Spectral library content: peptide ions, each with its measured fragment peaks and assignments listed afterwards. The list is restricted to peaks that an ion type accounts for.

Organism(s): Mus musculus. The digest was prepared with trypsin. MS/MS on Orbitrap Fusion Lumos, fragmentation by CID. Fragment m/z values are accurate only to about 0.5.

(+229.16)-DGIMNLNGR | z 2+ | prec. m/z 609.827
<pre>
874.49; 1000 y8
760.43; 625 b5
515.36; 579 b3
345.26; 562 b1
646.43; 359 b4
873.52; 340 b6
704.38; 316 y6
875.49; 287 y8 M+1
600.77; 276 prec-H2O++
1044.54; 241 b8
487.34; 231 a3
516.54; 226 b3 M+1
987.58; 212 b7
573.46; 199 y5
402.27; 172 b2
761.38; 156 b5 M+1
230.22; 156 y4++
459.37; 126 y4
817.49; 120 y7
705.27; 108 y6 M+1
1045.53; 77 b8 M+1
</pre>
Est. probability: 99%

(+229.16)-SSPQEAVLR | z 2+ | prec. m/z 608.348
<pre>
599.49; 1000 prec-H2O++
928.54; 689 b7
1041.63; 650 b8
758.50; 607 b5
829.48; 573 b6
458.24; 548 y4
812.52; 505 y7
899.53; 410 y8
404.28; 358 b2
317.21; 289 b1
376.26; 213 a2
759.64; 206 b5 M+1
629.42; 194 b4
900.56; 186 y8 M+1
813.55; 175 y7 M+1
730.39; 152 a5
271.17; 145 y2-NH3
929.55; 137 b7 M+1
794.35; 128 y7-H2O
459.30; 127 y4 M+1
289.22; 126 a1
</pre>
Est. probability: 99%

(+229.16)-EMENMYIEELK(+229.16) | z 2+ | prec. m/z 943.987
<pre>
1269.69; 1000 b8
1399.71; 854 b9 M+1
1398.80; 823 b9
1270.63; 776 b8 M+1
619.35; 687 b3
618.44; 672 y3
864.51; 668 b5
747.50; 606 y4
1027.49; 566 b6
376.33; 542 y1
489.39; 508 y2
860.64; 497 y5
1023.69; 492 y6
490.33; 461 b2
733.38; 407 b4
1268.72; 375 y8
1140.60; 312 b7
620.34; 308 b3 M+1
716.49; 242 b4-NH3
1154.61; 205 y7
</pre>
Est. probability: 99%

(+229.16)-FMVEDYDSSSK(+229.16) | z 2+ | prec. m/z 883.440
<pre>
637.53; 1000 y4
851.55; 988 b5
915.58; 628 y6
1129.60; 515 b7
638.49; 498 y4 M+1
1390.77; 393 b10
508.37; 339 b2
377.31; 268 b1
607.47; 264 b3
1030.59; 261 y7
736.53; 246 b4
1159.59; 234 y8
1258.69; 176 y9
752.59; 170 y5
1391.72; 147 b10 M+1
376.35; 127 y1
1389.74; 124 y10
1014.63; 102 b6
463.39; 99 y2
349.32; 97 a1
550.46; 91 y3
378.33; 88 b1 M+1
579.57; 84 a3
</pre>
Est. probability: 99%

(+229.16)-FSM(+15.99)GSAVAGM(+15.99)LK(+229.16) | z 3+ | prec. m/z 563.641
<pre>
376.27; 1000 y1
600.89; 972 b10++
498.90; 814 b8++
463.32; 641 b7++
693.46; 561 y4
657.54; 508 b11++
527.54; 488 b9++
489.39; 483 y2
694.46; 286 y4 M+1
382.87; 281 y5++
925.48; 280 b7
764.50; 226 y5
826.40; 186 b6
636.46; 172 y3
413.71; 158 b6++
347.27; 147 y4++
557.75; 135 prec-H2O+++
996.55; 126 b8
432.50; 106 y6++
318.85; 95 y3++
765.44; 94 y5 M+1
926.49; 87 b7 M+1
</pre>
Est. probability: 99%